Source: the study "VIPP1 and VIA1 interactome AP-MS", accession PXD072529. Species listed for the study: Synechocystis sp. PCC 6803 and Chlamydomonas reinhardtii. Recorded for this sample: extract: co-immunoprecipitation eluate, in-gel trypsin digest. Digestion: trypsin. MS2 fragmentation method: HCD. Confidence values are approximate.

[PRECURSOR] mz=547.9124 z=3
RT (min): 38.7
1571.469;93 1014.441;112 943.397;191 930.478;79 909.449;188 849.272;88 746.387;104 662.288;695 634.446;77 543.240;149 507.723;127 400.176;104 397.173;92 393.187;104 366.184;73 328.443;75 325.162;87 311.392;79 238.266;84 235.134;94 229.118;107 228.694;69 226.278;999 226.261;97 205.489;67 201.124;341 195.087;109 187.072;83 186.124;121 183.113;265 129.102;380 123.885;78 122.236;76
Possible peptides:
* EVEGAAAASGHPGDW(diox)R, weak, 40%
* another sequence or form, weak, 60%
Identified fragments:
a2	201.124
b2	229.118
y2	393.187
b4-H2O	397.173
y6++	400.176
y9++	507.723
y10++	543.240
y5	662.288
y8	943.397
y9	1014.441